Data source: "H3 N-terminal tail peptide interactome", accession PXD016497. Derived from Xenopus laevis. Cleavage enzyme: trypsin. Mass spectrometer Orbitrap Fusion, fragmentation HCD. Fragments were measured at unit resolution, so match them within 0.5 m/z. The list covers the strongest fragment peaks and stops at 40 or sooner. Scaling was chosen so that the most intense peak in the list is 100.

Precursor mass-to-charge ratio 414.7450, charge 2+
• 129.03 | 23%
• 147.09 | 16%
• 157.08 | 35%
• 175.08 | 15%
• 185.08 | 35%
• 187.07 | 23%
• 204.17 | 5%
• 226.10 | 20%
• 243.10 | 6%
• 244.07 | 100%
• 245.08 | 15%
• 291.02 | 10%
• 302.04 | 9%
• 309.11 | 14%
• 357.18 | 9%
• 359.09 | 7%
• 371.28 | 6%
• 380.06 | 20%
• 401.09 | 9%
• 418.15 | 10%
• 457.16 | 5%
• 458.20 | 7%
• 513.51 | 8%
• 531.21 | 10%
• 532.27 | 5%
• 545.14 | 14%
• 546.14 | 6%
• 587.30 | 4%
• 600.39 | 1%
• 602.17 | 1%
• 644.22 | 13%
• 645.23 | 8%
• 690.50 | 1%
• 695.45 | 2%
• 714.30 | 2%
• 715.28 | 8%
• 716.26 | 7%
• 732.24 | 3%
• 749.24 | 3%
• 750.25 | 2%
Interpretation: LAVSVDPK 0.99
Modified residues: none; Elemental formula: C37H65N9O12; Error: +0.2 ppm; Share of listed intensity explained: 58%; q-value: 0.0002; Protein's organism: Xenopus laevis; Measured neutral mass: 827.475 Da
Peak annotations: y1 147.09, y2 244.07, y3 359.09, y4 458.20, y5 545.14, y6 644.22, y7 715.28, b2 185.08, b4 371.28, y1-H2O 129.03, y2-H2O 226.10, a2 157.08, y5 M+1 546.14